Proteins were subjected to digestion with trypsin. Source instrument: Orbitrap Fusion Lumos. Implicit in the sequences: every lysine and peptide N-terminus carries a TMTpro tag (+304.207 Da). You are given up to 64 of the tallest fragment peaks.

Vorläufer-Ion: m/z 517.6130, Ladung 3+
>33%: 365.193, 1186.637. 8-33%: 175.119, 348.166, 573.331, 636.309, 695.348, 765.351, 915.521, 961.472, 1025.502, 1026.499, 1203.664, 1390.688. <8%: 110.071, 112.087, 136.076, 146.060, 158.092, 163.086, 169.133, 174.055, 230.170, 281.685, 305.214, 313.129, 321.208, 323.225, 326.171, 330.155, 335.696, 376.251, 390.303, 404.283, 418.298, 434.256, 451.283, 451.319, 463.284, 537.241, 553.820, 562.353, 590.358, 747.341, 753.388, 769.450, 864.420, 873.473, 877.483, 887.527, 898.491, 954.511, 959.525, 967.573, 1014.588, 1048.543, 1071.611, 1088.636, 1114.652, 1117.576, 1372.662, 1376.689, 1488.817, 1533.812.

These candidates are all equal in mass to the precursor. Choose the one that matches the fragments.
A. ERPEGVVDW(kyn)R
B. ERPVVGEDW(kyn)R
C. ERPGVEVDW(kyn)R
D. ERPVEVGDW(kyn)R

Option D: ERPVEVGDW(kyn)R. Matches among the b and y ions: 11 for A, 11 for B, 10 for C and 14 for D.

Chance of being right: 90%
Explained peaks:
112.09	imm R-NH3
158.09	y1-NH3+
175.12	y1+
305.21	whole tag
326.17	int PVE
335.70	b3-NH3++
348.17	y2-NH3+
365.19	y2+
434.26	b1+
537.24	y4+
573.33	b2-NH3+
590.36	b2+
636.31	y5+
747.34	y6-H2O+
765.35	y6+
769.45	b4-NH3+
864.42	y7+
887.53	a5+
898.49	b5-NH3+
915.52	b5+
961.47	y8+
1014.59	b6+
1071.61	b7+
1117.58	y9+
1186.64	b8+